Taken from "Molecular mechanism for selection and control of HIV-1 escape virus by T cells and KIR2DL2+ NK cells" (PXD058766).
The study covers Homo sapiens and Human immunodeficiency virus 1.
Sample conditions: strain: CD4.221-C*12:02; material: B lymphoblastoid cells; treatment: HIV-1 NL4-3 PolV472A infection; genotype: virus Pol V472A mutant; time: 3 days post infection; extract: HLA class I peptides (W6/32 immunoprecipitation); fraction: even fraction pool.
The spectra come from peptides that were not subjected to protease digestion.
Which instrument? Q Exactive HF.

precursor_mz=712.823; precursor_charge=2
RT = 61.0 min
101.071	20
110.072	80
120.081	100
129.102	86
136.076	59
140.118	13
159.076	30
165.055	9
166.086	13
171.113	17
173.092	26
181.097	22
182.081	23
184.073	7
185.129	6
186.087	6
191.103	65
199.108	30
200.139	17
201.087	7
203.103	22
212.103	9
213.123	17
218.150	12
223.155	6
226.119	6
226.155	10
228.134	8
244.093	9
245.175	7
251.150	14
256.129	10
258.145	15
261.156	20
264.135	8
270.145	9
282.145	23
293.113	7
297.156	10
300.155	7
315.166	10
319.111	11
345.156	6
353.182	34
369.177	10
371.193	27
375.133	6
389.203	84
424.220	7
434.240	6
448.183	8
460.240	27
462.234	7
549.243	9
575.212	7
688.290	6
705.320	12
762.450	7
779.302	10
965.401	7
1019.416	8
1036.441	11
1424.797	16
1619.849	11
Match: SAVGFNEMEAPTTA
Posterior probability: 0.99
Not ruled out: n/a
Calculated mass: 1423.6289 Da
Cleavages seen: 8 of 13
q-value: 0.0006
Residues the ladder does not order: S1-A2, N6-E7, M8-E9, P11-T12, T13-A14
Explained peaks:
101.071	20 (n/a)
110.072	80 (n/a)
120.081	100 (immonium F)
129.102	86 (n/a)
136.076	59 (n/a)
140.118	13 (n/a)
159.076	30 (b2)
165.055	9 (n/a)
166.086	13 (n/a)
171.113	17 (n/a)
173.092	26 (y2-H2O)
181.097	22 (n/a)
182.081	23 (n/a)
184.073	7 (n/a)
185.129	6 (n/a)
186.087	6 (n/a)
191.103	65 (y2)
199.108	30 (n/a)
200.139	17 (n/a)
201.087	7 (n/a)
203.103	22 (n/a)
212.103	9 (n/a)
213.123	17 (n/a)
218.150	12 (n/a)
223.155	6 (n/a)
226.119	6 (n/a)
226.155	10 (n/a)
228.134	8 (internal AVG)
244.093	9 (n/a)
245.175	7 (n/a)
251.150	14 (n/a)
256.129	10 (n/a)
258.145	15 (b3)
261.156	20 (n/a)
264.135	8 (n/a)
270.145	9 (internal APT)
282.145	23 (internal PTT-H2O)
293.113	7 (n/a)
297.156	10 (b4-H2O)
300.155	7 (internal PTT)
315.166	10 (b4)
319.111	11 (n/a)
345.156	6 (n/a)
353.182	34 (n/a)
369.177	10 (n/a)
371.193	27 (y4-H2O)
375.133	6 (internal NEM)
389.203	84 (y4)
424.220	7 (n/a)
434.240	6 (a5)
448.183	8 (internal GFNE)
460.240	27 (y5)
462.234	7 (b5)
549.243	9 (n/a)
575.212	7 (n/a)
688.290	6 (b7-NH3)
705.320	12 (b7)
762.450	7 (n/a)
779.302	10 (n/a)
965.401	7 (b9)
1019.416	8 (b10-NH3)
1036.441	11 (b10)
1424.797	16 (n/a)
1619.849	11 (n/a)